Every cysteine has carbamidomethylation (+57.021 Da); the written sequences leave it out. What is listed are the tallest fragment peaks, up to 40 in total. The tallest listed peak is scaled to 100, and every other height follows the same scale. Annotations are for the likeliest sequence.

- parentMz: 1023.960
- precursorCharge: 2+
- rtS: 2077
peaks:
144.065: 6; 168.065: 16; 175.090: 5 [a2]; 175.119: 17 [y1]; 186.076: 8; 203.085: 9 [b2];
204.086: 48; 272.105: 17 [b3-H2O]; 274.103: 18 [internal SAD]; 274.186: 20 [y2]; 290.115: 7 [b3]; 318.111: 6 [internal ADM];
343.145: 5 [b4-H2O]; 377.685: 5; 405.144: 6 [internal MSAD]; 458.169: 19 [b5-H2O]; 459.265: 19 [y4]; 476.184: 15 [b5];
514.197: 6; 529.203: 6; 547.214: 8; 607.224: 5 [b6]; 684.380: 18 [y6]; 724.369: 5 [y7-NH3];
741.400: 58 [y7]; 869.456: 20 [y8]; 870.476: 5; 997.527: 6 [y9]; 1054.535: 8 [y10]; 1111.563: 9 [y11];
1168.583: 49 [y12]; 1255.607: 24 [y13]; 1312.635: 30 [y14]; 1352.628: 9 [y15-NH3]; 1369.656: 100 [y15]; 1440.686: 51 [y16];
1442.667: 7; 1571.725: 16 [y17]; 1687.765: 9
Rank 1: AMSADMAGGSGGGQQGPQGQVR (very strong)
Calculated mass: 2045.9007 Da; Protein's organism: Dreissena polymorpha; Observed mass: 2045.905 Da; Peptide ends: one end was not made by the enzyme

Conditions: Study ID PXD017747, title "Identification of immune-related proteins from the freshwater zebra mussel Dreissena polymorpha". Sample origin: Dreissena polymorpha. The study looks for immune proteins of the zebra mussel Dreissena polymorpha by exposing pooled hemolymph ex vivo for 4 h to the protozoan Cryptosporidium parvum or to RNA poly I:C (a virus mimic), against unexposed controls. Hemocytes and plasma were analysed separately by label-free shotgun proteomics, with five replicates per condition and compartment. The peptides result from digestion with trypsin. Instrument for these spectra: Q Exactive HF.